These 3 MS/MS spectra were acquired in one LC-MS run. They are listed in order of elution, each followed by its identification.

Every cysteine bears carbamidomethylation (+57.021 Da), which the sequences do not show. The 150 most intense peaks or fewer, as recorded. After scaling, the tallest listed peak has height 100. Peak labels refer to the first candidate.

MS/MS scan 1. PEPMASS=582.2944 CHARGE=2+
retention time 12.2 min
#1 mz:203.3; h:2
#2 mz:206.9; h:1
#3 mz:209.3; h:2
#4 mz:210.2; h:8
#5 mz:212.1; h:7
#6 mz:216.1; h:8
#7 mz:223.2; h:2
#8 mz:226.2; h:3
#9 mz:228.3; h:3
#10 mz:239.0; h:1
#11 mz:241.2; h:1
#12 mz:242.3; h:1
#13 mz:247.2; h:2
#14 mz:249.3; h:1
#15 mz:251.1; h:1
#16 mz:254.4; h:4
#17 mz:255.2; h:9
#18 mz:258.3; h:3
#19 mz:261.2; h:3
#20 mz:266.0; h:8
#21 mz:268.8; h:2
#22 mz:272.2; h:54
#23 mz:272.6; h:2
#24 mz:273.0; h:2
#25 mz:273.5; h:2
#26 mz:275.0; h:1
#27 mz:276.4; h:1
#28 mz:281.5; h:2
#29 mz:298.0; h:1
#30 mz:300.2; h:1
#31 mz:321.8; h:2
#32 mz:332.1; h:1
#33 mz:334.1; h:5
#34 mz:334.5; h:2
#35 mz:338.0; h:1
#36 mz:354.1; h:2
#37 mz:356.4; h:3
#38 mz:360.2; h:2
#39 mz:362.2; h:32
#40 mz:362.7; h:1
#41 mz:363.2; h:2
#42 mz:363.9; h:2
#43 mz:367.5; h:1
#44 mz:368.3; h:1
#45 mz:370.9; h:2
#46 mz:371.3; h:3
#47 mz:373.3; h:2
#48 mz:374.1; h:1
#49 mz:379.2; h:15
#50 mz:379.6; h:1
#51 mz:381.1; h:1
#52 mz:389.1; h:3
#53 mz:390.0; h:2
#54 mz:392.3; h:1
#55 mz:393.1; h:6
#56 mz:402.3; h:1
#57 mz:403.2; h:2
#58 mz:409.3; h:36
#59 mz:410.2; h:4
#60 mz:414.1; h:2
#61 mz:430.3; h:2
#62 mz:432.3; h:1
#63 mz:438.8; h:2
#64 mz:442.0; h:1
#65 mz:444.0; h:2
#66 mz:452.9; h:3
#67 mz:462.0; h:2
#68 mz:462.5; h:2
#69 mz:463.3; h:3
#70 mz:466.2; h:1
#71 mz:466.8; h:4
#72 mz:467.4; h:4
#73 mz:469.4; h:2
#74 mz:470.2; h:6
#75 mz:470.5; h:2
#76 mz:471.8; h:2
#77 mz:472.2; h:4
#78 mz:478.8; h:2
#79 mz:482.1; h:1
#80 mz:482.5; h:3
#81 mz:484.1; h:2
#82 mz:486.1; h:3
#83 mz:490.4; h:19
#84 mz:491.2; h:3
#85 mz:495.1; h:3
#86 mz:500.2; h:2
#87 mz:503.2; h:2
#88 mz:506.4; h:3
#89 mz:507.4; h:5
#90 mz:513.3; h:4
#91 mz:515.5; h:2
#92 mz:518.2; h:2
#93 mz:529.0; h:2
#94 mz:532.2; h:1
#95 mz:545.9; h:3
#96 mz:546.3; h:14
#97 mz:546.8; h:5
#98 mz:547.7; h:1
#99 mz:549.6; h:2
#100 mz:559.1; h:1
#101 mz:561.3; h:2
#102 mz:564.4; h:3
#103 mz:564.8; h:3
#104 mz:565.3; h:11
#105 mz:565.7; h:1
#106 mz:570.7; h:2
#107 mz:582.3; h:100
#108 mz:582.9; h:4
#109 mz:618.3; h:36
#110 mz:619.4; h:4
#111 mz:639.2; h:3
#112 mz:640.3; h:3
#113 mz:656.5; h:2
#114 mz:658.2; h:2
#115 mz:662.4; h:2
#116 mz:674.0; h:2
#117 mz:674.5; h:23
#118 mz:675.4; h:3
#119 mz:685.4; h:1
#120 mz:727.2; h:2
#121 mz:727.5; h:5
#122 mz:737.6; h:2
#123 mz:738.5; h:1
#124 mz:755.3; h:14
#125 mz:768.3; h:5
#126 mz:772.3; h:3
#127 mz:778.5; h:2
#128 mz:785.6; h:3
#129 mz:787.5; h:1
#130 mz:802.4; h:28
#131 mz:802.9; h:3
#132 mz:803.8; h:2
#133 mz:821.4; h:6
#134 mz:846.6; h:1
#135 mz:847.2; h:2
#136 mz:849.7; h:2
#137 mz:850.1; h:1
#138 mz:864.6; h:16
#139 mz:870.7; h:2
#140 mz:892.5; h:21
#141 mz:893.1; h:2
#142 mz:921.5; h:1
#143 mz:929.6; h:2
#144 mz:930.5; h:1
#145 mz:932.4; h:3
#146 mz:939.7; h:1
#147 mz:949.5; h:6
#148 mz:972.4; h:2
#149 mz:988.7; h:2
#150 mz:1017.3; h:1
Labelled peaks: y2 +PR at 272.2, y3 +H at 409.3, y4 +H at 546.3, y5 +Q at 674.5, y6 +Q at 802.4, y7++ +H at 470.2, b3 +(-17.03)-QLH at 362.2, b4 +Q at 490.4, b5 +Q at 618.3, b6 +H at 755.3, b7 +H at 892.5, y2-NH3 at 255.2, b4-H2O at 472.2, y3 iso1 at 410.2, b4 iso1 at 491.2, b5 iso1 at 619.4, y5 iso1 at 675.4
Shortlist:
  (-17.03)-QLHQQHHPR - almost certain, 99%
Mods: cyclisation to pyroglutamate on the N-terminus; Explained intensity: 40%; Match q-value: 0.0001; Neutral mass: 1162.574 Da

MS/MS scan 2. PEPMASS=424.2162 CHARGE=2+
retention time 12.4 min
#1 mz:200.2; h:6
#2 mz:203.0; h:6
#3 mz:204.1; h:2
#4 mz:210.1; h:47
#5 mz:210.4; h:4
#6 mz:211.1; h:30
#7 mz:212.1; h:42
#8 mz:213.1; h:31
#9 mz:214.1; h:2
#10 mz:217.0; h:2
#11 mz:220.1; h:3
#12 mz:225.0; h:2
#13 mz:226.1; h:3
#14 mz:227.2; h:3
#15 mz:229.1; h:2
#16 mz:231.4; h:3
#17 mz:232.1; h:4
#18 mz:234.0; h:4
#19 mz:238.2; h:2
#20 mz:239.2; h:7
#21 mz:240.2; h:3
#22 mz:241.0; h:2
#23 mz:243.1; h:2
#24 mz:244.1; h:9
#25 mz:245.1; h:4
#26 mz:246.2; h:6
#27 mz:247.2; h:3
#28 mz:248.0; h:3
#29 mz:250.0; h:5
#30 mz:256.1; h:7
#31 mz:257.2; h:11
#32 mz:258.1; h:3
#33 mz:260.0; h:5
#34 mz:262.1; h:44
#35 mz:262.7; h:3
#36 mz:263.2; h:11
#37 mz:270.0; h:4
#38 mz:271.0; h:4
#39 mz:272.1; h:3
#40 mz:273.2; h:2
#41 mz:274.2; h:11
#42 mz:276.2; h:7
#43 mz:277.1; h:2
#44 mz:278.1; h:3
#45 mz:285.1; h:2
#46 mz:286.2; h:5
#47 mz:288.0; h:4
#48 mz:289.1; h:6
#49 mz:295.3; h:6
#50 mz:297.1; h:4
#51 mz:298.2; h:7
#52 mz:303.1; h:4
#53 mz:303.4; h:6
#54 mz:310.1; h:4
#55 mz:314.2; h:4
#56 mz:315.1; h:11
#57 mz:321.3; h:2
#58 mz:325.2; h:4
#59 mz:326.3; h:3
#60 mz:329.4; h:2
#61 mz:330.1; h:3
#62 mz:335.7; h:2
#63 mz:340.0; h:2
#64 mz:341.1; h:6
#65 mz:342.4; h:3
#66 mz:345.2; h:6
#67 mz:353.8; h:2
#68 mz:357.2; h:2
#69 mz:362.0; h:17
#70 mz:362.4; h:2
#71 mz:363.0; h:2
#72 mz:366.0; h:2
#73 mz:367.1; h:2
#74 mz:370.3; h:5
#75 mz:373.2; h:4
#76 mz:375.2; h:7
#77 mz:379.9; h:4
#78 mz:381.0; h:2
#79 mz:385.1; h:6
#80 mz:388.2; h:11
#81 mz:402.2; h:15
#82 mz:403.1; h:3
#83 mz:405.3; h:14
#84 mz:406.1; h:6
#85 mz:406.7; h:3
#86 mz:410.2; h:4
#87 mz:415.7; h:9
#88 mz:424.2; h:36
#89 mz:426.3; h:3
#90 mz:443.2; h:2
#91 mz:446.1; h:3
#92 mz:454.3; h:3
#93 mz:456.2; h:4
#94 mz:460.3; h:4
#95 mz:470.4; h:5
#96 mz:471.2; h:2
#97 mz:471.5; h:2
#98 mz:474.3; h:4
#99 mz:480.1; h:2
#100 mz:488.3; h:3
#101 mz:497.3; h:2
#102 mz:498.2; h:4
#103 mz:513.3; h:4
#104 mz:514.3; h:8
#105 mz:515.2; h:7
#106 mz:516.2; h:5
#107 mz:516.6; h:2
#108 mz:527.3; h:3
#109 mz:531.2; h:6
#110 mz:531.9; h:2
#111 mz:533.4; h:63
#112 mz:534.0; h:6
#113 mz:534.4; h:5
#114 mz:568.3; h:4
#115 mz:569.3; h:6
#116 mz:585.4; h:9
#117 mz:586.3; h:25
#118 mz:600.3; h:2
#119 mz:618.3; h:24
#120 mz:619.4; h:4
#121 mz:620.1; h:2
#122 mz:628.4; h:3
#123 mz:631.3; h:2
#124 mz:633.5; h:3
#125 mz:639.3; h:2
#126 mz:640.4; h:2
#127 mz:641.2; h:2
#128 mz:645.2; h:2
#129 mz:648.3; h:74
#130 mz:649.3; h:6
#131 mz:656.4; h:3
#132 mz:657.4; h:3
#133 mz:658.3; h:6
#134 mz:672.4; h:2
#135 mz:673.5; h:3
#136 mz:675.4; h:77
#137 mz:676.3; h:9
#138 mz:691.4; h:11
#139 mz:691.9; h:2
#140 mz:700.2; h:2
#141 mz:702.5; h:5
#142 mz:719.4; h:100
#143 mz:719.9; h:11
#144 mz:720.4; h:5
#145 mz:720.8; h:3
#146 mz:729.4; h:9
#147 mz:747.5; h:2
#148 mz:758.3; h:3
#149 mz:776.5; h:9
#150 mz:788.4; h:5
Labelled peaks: y2 +SR at 262.1, y5 +ASI at 533.4, y6 +D at 648.3, y7 +A at 719.4, b3 +QAD at 315.1, b6 +ASI at 586.3, y2-H2O at 244.1, b3-H2O at 297.1, b6-H2O at 568.3, b6-NH3 at 569.3, y6 iso1 at 649.3
Shortlist:
  QADASISR - almost certain, 98%
Mods: none; Explained intensity: 29%; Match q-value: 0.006; Neutral mass: 846.418 Da

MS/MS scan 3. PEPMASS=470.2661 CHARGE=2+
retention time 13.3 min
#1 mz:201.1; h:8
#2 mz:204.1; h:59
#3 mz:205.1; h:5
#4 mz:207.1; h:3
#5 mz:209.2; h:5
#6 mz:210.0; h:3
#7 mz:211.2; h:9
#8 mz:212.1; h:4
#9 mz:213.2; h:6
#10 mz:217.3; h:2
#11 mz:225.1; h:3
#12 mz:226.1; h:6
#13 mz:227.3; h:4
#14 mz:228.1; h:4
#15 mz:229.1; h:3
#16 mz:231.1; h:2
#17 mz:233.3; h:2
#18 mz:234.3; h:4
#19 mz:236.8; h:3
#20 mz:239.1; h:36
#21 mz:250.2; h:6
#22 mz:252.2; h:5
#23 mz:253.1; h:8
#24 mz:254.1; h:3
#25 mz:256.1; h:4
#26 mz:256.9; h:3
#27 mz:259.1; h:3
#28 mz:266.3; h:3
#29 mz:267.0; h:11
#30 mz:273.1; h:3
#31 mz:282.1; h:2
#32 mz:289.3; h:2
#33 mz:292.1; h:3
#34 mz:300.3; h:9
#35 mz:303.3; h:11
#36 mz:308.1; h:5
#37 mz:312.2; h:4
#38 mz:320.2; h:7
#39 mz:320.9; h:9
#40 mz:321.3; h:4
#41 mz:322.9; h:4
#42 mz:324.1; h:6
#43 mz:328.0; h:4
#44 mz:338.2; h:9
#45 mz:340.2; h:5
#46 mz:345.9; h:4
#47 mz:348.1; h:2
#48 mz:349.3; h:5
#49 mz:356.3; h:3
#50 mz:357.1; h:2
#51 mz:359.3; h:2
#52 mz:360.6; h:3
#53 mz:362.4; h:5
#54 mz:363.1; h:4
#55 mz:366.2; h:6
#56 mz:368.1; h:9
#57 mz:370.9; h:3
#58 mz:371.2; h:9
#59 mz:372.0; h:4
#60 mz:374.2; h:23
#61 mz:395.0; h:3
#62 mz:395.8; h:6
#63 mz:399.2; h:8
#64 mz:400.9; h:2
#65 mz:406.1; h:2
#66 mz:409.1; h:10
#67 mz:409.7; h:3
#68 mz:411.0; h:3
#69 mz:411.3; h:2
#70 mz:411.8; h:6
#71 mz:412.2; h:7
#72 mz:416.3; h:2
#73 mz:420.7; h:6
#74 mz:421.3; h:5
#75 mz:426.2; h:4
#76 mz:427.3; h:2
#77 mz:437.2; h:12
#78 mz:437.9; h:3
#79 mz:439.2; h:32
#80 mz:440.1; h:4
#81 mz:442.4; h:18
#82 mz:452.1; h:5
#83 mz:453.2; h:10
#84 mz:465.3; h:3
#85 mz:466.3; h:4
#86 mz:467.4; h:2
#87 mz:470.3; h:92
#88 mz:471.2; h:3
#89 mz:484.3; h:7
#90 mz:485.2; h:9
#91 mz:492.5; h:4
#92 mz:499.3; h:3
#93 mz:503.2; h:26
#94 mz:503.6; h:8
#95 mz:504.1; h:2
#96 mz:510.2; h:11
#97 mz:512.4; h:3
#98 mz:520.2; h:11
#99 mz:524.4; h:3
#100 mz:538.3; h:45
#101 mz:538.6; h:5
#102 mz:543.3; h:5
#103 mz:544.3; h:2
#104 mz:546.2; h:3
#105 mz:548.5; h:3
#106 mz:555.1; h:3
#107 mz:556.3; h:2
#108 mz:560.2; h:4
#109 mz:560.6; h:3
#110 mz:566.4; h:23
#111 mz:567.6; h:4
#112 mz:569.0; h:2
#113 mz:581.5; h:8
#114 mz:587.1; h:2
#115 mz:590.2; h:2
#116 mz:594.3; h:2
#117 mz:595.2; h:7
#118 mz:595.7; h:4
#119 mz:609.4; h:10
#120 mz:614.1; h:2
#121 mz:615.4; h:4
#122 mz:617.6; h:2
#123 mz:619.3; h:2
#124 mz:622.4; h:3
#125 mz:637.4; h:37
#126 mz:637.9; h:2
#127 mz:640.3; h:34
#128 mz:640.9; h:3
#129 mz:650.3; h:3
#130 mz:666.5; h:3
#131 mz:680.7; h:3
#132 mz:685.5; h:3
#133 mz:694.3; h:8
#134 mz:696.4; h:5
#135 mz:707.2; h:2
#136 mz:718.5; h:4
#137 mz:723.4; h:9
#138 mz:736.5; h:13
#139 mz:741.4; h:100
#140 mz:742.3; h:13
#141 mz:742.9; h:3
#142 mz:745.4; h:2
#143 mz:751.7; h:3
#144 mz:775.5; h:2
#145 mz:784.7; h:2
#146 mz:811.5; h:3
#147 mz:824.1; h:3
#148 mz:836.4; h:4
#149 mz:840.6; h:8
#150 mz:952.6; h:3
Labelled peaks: y2 +GK at 204.1, y3 +V at 303.3, y4 +A at 374.2, y5 +E at 503.2, y6 +H at 640.3, y6++ at 320.9, y8 +LS at 840.6, b2 +VL at 213.2, b3 +S at 300.3, b4 +H at 437.2, b5 +E at 566.4, b6 +A at 637.4, b7 +V at 736.5, y5-H2O at 485.2, b6-H2O at 619.3, a6 at 609.4
Shortlist:
  VLSHEAVGK - almost certain, 99%
Mods: none; Explained intensity: 25%; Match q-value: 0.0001; Neutral mass: 938.518 Da

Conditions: Digest: trypsin. Precursor fragmentation: HCD. Low-resolution MS/MS; allow 0.5 m/z on fragment masses.